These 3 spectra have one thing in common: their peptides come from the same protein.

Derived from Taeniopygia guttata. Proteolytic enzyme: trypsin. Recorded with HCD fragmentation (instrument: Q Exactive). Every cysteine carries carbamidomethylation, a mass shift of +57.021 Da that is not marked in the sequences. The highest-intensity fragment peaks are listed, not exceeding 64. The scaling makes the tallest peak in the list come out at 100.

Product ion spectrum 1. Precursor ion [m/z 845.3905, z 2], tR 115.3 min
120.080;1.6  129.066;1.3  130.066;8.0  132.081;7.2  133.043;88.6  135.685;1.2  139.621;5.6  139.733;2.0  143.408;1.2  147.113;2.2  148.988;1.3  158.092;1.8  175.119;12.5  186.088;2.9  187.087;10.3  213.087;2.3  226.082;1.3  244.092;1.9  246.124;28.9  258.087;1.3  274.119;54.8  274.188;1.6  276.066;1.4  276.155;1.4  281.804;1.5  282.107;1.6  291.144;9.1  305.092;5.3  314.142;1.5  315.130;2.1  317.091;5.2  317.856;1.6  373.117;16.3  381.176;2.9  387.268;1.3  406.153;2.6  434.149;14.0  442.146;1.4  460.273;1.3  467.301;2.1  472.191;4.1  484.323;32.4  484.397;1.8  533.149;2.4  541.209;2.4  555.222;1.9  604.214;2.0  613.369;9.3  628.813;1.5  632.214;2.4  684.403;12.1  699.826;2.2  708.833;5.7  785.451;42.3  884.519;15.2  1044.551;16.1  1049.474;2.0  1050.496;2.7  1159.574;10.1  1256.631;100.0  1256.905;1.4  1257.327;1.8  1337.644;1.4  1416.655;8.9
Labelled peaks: 133.043 is imm. C(cam) | 158.092 is y1-NH3 | 175.119 is y1 | 213.087 is int(PD) | 246.124 is a2 | 274.119 is b2 | 274.188 is y2 | 276.066 is int(DC) | 373.117 is int(CPD) | 387.268 is y3 | 406.153 is a3 | 434.149 is b3 | 467.301 is y4-NH3 | 484.323 is y4 | 533.149 is int(CPDC) | 613.369 is y5 | 628.813 is y11++ | 684.403 is y6 | 699.826 is y12-H2O++ | 708.833 is y12++ | 785.451 is y7 | 884.519 is y8 | 1044.551 is y9 | 1159.574 is y10 | 1256.631 is y11 | 1416.655 is y12
Sequence: SWCPDCVTAEPIVR (secure, 99%)

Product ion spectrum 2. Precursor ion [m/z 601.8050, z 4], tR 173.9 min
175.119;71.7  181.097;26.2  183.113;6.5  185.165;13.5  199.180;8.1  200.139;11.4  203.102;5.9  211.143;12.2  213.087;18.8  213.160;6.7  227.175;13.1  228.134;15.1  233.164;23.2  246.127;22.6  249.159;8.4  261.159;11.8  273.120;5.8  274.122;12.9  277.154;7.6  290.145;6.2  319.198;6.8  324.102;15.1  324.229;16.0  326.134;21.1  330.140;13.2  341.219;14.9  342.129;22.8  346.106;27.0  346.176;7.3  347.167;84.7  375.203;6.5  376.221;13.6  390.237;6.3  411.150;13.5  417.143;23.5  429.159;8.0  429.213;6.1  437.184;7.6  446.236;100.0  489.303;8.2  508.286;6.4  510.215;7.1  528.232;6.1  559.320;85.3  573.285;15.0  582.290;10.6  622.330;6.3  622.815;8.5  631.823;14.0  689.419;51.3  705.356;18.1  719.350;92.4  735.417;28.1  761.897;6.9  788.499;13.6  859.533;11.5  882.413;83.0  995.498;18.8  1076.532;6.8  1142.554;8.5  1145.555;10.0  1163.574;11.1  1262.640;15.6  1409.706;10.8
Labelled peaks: 175.119 is y1 | 185.165 is int(LV-CO) | 200.139 is int(NL-CO) | 211.143 is int(LP) | 213.087 is int(PD) | 213.160 is int(LV) | 228.134 is int(NL) | 233.164 is int(FI-CO) | 246.127 is int(CL-CO) | 249.159 is int(IY-CO) | 261.159 is int(FI) | 273.120 is y2-NH3 | 274.122 is int(CL) | 277.154 is int(IY) | 290.145 is y2 | 324.102 is int(YC) | 330.140 is y3-NH3 | 342.129 is int(PDE) | 347.167 is y3 | 429.159 is int(PDES) | 429.213 is y4-NH3 | 437.184 is int(IYC) | 446.236 is y4 | 508.286 is b4 | 528.232 is int(PDESV) | 559.320 is y5 | 573.285 is b10-H2O++ | 582.290 is b10++ | 622.330 is b5 | 622.815 is b11-H2O++ | 631.823 is b11++ | 705.356 is b12++ | 719.350 is y6 | 735.417 is b6 | 761.897 is b13++ | 882.413 is y7 | 995.498 is y8 | 1076.532 is b9 | 1145.555 is b10-H2O | 1163.574 is b10 | 1262.640 is b11 | 1409.706 is b12
Sequence: KELHNLPDESVFIYCLVGDR (secure, 99%)

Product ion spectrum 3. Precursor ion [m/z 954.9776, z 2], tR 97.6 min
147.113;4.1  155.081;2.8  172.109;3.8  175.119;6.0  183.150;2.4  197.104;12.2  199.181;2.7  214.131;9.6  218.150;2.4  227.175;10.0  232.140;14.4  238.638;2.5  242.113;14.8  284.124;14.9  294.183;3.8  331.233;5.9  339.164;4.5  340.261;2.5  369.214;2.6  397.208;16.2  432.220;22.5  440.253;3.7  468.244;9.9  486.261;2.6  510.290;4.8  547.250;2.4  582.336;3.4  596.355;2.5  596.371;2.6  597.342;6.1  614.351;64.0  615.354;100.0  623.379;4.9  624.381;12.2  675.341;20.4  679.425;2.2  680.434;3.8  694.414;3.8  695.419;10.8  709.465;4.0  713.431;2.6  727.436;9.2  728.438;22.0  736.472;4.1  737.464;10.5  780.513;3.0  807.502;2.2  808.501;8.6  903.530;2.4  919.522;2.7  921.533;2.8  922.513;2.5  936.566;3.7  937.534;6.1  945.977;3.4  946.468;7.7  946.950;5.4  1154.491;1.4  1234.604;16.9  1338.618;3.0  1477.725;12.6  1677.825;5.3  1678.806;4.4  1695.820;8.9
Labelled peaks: 175.119 is y1 | 197.104 is b2-NH3 | 214.131 is b2 | 232.140 is y2 | 432.220 is y4 | 547.250 is y5 | 675.341 is y6 | 945.977 is p-H2O++ | 946.468 is p-NH3++ | 1154.491 is y10 | 1234.604 is b11 | 1338.618 is y12 | 1477.725 is b13 | 1677.825 is b15 | 1678.806 is y15-NH3 | 1695.820 is y15
Sequence: GRPIFALFCGDKDAEGR (secure, 99%)

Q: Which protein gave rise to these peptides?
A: Thioredoxin domain-containing protein 17 (B5G017).

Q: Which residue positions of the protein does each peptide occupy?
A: GRPIFALFCGDKDAEGR (23-39), SWCPDCVTAEPIVR (40-53), KELHNLPDESVFIYCLVGDR (54-73).

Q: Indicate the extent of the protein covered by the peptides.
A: 51 of 122 amino acid residues (42%).